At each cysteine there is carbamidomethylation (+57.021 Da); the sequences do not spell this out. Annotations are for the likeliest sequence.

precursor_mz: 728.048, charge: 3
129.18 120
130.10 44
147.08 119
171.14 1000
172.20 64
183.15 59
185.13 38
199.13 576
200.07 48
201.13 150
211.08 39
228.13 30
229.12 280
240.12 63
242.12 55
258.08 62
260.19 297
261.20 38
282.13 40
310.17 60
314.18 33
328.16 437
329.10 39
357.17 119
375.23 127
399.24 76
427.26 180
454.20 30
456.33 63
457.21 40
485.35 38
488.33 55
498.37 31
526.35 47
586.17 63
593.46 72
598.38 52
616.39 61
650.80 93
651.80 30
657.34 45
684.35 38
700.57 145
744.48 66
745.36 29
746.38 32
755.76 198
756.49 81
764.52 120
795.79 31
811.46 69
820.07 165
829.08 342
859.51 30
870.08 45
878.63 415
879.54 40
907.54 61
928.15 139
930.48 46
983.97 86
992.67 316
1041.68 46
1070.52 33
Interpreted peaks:
m/z 171.14: a2
m/z 199.13: b2
m/z 328.16: b3
m/z 878.63: y14(2+)
m/z 829.08: y13(2+)
m/z 992.67: y16(2+)
m/z 260.19: y2
m/z 427.26: b4
m/z 820.07: y13-H2O(2+)
m/z 700.57: y11(2+)
m/z 928.15: y15(2+)
m/z 375.23: y3
m/z 129.18: y1-H2O
m/z 764.52: y12(2+)
m/z 147.08: y1
m/z 357.17: y3-H2O
m/z 650.80: y10(2+)
m/z 983.97: y16-NH3(2+) or y16-H2O(2+)
m/z 399.24: a4
m/z 593.46: y9(2+)
m/z 744.48: y6
m/z 616.39: y5
m/z 907.54: y7
m/z 310.17: b3-H2O
m/z 488.33: y4
m/z 598.38: y5-H2O
m/z 526.35: b5
m/z 1070.52: y8
m/z 745.36: y6 M+1
Rank 1: VVEVVEQVDDYYKQIDLK, 99%
Theoretical neutral mass: 2181.1205 Da
Explained intensity: 72%
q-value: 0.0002
Protein: Transcription termination/antitermination protein NusA (nusA, A0A7Y7URZ5)
Precursor neutral mass: 2181.122 Da

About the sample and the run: The study covers Rhizobium sp. Leaf68 and Sphingomonas sp. Leaf257. The enzyme used for digestion was trypsin. Mass spectrometer Orbitrap Fusion, fragmentation HCD. The fragment scans are low resolution (about ±0.5 m/z).